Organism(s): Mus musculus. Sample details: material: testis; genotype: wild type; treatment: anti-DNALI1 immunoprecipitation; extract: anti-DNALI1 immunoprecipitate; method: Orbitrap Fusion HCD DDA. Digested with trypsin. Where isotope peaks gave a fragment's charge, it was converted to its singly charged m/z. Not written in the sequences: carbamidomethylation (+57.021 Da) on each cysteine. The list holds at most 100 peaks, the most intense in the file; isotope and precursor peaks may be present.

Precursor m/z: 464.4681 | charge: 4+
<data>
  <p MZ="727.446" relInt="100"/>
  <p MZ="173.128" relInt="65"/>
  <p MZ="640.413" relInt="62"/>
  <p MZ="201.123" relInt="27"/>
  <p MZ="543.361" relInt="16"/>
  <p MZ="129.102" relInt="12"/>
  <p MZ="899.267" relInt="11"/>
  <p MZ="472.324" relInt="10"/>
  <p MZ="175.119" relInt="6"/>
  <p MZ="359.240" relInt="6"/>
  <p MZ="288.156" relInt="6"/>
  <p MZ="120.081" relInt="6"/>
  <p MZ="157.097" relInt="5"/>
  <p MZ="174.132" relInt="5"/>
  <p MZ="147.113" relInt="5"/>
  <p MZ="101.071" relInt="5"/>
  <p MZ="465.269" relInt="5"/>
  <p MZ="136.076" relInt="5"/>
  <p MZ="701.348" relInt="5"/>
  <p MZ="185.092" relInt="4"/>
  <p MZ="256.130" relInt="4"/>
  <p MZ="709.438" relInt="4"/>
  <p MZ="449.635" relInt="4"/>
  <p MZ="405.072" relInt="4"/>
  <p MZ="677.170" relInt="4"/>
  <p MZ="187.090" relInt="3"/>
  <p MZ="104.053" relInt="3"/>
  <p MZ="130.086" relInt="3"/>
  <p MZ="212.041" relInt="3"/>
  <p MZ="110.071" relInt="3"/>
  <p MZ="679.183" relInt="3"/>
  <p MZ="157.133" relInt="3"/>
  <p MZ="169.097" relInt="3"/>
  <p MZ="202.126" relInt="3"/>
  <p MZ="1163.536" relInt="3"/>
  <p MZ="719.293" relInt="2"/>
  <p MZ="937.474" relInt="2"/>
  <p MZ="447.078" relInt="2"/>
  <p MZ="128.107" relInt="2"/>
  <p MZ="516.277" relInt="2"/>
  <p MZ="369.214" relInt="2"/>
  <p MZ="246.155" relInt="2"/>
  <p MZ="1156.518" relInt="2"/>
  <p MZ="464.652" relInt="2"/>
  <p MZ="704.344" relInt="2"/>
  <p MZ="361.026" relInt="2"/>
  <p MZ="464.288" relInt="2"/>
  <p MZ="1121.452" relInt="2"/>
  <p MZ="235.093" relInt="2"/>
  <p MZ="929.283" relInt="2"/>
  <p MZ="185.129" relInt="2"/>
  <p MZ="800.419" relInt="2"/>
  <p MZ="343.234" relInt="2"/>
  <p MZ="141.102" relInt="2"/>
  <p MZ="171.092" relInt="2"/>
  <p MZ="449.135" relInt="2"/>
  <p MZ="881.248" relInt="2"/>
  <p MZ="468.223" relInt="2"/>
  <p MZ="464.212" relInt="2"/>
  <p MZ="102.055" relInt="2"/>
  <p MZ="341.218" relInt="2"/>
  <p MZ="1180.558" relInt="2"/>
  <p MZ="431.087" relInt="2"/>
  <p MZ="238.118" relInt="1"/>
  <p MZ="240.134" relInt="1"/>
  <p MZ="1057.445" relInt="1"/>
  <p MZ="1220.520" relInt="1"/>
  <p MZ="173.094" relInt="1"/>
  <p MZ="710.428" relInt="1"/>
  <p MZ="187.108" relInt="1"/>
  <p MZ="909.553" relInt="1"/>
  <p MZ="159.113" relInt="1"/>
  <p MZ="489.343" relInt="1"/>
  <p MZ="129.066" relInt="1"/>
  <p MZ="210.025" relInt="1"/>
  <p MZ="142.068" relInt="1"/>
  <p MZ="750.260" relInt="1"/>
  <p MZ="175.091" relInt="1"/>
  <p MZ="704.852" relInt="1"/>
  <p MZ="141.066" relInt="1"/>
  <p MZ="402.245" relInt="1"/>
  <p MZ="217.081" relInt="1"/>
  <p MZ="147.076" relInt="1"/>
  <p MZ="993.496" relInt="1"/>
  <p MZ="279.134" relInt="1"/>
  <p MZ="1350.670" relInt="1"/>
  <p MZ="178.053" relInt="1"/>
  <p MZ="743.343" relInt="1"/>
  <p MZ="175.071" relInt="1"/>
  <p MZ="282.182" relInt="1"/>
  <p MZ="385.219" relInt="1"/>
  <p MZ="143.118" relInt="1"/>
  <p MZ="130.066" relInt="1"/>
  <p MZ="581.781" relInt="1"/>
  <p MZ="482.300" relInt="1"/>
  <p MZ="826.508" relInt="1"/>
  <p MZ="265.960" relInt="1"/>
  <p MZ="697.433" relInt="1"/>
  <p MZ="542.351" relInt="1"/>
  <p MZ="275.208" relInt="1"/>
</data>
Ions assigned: 175.119 = y1, 120.081 = immonium F, 101.071 = immonium Q, 701.348 = y6, 104.053 = immonium M, 110.071 = immonium H, 1163.536 = y10-NH3, 937.474 = y8, 516.277 = y4, 704.344 = y13^2+, 235.093 = a2, 800.419 = y7, 1180.558 = y10, 704.852 = y13^2+ isotope, 1350.670 = y12, 581.781 = y10-H2O^2+
Proposed peptide: MMANGGIQDHVGQGFHR
Match probability: 90%
Mods: none; Error: +1.0 ppm; Intensity explained: 9%; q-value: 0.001; Taxon: Mus musculus; Order not shown by the fragments: M1-N4, G6-I7, Q8-D9, G12-Q13, G14-H16